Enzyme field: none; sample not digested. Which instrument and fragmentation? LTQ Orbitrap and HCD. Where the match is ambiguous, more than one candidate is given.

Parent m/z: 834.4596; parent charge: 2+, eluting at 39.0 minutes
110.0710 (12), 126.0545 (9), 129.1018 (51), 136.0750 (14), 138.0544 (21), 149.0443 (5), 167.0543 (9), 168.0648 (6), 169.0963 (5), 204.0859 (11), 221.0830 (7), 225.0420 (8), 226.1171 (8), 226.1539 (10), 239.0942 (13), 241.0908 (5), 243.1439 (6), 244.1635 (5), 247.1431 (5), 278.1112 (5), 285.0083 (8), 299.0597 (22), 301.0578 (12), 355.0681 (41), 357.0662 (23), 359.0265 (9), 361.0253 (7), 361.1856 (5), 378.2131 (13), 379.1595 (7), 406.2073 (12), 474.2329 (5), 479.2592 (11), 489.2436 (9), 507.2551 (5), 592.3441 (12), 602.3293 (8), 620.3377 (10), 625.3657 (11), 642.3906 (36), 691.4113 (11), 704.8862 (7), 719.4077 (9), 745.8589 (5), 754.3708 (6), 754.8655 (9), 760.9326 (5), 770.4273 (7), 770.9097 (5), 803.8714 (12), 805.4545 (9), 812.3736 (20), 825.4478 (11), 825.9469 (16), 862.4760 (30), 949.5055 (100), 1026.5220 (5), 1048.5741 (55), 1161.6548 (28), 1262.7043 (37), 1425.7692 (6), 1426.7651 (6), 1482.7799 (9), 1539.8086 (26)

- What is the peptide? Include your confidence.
  KGGYTLVSGYPKRLE
Reliability: secure

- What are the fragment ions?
  949.51 = y8, 1048.57 = y9, 1262.70 = y11, 642.39 = y5, 862.48 = y7, 1161.65 = y10, 1539.81 = y14, 825.95 = p-17^2, 136.08 = immonium Y, 378.21 = a4, 406.21 = b4, 592.34 = a6, 825.45 = p-18^2, 691.41 = a7, 479.26 = a5, 625.37 = y5-17, 620.34 = b6, 226.15 = int. PK, 719.41 = b7, 805.45 = y6, 489.24 = b5-18, 1482.78 = y13, 226.12 = b3-17, 602.33 = b6-18, 379.16 = int. GGYT, 1426.77 = y12 iso1, 243.14 = b3, 1425.77 = y12, 169.10 = b2-17, 760.93 = b14^2, 278.11 = int. GGY, 1026.52 = b10, 507.26 = b5

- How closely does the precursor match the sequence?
  From the calculated m/z, 834.4594, an error of +0.2 ppm follows.

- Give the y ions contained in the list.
  y5, y6, y7, y8, y9, y10, y11, y12, y13 and y14.